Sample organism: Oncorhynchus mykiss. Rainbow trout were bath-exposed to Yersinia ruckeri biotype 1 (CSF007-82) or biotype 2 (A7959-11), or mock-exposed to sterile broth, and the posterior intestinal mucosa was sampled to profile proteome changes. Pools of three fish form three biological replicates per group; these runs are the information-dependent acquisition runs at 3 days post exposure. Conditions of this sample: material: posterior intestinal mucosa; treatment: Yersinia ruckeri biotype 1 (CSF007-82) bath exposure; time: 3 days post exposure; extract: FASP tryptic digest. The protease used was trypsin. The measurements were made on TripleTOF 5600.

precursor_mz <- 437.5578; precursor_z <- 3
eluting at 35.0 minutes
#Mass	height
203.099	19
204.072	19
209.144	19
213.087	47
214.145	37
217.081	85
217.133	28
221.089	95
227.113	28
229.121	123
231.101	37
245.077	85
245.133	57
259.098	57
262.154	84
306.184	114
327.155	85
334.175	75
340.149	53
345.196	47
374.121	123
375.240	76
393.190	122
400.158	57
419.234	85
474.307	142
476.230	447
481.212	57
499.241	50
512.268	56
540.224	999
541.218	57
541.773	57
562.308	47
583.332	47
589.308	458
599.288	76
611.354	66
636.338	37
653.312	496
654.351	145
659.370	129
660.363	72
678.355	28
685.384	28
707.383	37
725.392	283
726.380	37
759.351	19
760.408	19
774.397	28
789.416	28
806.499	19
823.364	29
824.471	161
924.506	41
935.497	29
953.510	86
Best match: LDEEVAAAHLDK (very high, 99%)
Formula: C56H91N15O21
Intensity explained: 18%
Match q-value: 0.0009
From protein: adenosylhomocysteinase (LOC110527644, A0A8C7LPT5)
Species: Oncorhynchus mykiss
Neutral mass: 1309.652 Da
Order taken from the database: A7-K12
Ions assigned:
b2: 229.121
b3-H2O: 340.149
y10²⁺: 541.773
y11²⁺: 599.288
y6-H2O: 636.338
y6: 654.351
y7-H2O: 707.383
y7: 725.392
y8: 824.471
y9-H2O: 935.497
y9: 953.510